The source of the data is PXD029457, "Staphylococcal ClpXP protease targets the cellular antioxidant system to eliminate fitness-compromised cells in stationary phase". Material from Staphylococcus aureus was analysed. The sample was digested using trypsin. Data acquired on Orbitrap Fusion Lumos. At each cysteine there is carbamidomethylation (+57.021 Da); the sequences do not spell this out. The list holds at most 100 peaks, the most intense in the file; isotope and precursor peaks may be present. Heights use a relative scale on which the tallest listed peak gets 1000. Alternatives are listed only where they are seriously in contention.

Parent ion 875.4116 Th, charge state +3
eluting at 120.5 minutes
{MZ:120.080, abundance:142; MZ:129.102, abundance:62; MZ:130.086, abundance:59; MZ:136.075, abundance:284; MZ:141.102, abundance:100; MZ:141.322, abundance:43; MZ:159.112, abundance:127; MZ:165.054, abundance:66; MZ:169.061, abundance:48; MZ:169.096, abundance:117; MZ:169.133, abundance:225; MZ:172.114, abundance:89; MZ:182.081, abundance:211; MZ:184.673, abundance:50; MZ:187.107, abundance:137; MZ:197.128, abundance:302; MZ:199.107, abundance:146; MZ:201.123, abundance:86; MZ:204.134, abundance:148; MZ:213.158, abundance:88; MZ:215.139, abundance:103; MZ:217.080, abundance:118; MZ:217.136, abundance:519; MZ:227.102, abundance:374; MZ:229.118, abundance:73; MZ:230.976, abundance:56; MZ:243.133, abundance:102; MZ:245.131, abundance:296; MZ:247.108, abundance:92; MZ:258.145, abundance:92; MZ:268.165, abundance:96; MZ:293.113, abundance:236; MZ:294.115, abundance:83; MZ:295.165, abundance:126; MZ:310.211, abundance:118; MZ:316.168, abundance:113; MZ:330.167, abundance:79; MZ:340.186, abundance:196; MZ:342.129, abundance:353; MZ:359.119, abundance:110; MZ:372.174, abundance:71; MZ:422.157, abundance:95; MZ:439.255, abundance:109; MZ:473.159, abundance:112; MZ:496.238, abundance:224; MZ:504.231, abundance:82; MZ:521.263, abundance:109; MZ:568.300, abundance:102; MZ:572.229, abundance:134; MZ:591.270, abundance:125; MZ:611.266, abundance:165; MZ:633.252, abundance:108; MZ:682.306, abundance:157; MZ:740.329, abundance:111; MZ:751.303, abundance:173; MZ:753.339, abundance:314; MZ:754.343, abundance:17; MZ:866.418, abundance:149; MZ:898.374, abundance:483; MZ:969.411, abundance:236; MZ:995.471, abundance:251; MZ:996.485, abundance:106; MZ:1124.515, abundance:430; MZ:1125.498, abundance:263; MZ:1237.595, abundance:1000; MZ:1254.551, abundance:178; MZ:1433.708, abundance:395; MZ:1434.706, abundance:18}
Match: DDQNVSVIVLTGEGDLAFCSGGDQK - probable, 90%
Theoretical neutral mass: 2623.2072 Da | Precursor mass error: +2.2 ppm | Explained intensity: 18% | Cleavages seen: 9 of 24 | Neutral mass: 2623.213 Da | Residues whose order the peaks leave open: D1-Q3, S6-E13, G14-L16, G21-K25
Fragment ions: 120.080 Imm-F, 129.102 y1-H2O, 130.086 y1-NH3, 258.145 y2-NH3, 359.119 b3, 473.159 b4, 504.231 y5, 572.229 b5, 591.270 y6, 740.329 b7-H2O, 751.303 y7, 898.374 y8, 969.411 y9, 1254.551 y12